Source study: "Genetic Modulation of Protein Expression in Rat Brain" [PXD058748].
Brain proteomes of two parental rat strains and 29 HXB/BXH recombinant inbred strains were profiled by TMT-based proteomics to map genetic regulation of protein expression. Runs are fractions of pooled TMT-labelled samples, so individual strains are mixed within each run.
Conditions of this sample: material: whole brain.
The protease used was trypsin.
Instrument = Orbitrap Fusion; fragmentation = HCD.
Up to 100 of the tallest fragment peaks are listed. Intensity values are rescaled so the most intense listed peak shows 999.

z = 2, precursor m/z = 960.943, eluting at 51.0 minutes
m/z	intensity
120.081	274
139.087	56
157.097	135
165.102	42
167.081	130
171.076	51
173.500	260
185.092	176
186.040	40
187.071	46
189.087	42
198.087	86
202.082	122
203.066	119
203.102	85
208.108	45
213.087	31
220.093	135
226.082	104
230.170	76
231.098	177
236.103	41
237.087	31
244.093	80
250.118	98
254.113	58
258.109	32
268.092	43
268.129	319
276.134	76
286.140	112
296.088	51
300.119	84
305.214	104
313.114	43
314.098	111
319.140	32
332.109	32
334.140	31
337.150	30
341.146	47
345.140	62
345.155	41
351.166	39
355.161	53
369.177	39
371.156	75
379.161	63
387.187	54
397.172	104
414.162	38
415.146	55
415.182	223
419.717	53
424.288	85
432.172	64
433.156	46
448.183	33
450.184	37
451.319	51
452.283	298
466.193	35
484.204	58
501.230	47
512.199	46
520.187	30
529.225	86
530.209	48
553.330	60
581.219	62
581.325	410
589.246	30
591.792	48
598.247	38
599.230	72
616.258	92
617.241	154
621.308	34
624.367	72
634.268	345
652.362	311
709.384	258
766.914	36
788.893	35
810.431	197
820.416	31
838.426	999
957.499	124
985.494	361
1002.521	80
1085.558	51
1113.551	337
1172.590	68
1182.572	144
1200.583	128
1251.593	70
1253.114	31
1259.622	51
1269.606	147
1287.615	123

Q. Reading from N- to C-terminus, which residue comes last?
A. That is serine (S).

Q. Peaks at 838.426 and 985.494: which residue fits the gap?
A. A difference of 147.068 is observed; it matches phenylalanine (F), residue mass 147.068.

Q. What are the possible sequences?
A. [+304.2071]-FEAGEFQSSPSTENS
Conf.: high

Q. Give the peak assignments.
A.
120.081	immonium F
157.097	int. SP-CO
167.081	int. SP-H2O
171.076	int. ST-H2O
185.092	int. SP
187.071	int. GE
189.087	int. ST
202.082	y2-H2O
203.066	y2-NH3
203.102	int. TE-CO
213.087	int. TE-H2O
220.093	y2
226.082	int. EN-H2O
231.098	int. TE
244.093	int. EN
258.109	int. EAG
268.129	int. PST-H2O
276.134	int. FQ
286.140	int. PST
305.214	tag ion
332.109	y3-NH3
334.140	int. GEF
345.140	int. TEN
415.182	int. PSTE
424.288	a1
432.172	y4-H2O
433.156	y4-NH3
450.184	y4
452.283	b1
520.187	y5-NH3
529.225	int. PSTEN
553.330	a2
581.325	b2
616.258	y6-H2O
617.241	y6-NH3
624.367	a3
634.268	y6
652.362	b3
709.384	b4
810.431	a5
820.416	b5-H2O
838.426	b5
957.499	a6
985.494	b6
1085.558	a7
1113.551	b7
1172.590	a8
1182.572	b8-H2O
1200.583	b8
1259.622	a9
1269.606	b9-H2O
1287.615	b9

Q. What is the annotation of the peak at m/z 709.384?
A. m/z 709.384 is labelled b4, which refers to the first 4 residues (FEAG), charge 1+.

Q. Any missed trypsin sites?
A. Zero missed sites.

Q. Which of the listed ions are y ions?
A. y2, y4 and y6.

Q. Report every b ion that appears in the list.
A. b1, b2, b3, b4, b5, b6, b7, b8 and b9.